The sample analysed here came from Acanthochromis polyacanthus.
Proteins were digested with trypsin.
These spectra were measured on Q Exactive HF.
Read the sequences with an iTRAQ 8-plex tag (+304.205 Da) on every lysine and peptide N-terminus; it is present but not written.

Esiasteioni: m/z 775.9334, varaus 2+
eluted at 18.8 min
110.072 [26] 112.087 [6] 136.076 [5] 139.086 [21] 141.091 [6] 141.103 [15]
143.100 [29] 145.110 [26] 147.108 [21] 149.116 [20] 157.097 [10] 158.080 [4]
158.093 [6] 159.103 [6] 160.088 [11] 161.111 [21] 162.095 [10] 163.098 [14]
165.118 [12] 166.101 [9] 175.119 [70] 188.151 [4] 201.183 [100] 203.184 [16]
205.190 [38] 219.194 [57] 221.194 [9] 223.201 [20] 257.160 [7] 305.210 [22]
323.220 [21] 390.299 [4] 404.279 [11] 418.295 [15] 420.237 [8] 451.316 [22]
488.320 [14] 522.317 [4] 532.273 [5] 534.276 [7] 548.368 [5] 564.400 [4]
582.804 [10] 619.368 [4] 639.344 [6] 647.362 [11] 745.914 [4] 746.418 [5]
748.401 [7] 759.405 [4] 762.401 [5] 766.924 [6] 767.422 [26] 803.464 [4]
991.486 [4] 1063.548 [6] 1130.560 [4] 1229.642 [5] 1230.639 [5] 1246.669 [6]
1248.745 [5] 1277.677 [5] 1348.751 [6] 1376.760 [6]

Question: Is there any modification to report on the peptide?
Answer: No, none to report.

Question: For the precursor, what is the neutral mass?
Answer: With 1.00728 as the proton mass, (m/z − 1.00728) × 2 = 1549.852 Da.

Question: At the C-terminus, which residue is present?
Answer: That is arginine (R).

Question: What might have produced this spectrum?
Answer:
1. VRNEMETLVR: 99%

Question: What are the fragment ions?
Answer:
| m/z | ion |
|---|---|
| 175.12 | y1 |
| 488.32 | y4 |
| 748.40 | y6 |
| 991.49 | y8 |
| 404.28 | b1 |
| 803.46 | b4 |
| 1063.55 | b6 |
| 532.27 | b6(2+) |
| 582.80 | b7(2+) |
| 1277.68 | b8 |
| 639.34 | b8(2+) |
| 1376.76 | b9 |
| 158.09 | y1-NH3 |
| 257.16 | y2-NH3 |
| 1130.56 | y9-NH3 |
| 1348.75 | a9 |
| 766.92 | precursor-H2O(2+) |
| 767.42 | precursor-NH3(2+) |
| 112.09 | imm R-NH3 |
| 305.21 | tag ion |

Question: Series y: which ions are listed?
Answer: y1, y4, y6 and y8.

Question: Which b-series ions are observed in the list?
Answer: b1, b4, b6, b7, b8 and b9.

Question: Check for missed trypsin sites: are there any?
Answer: The missed-cleavage count is 1, with no cut after R2.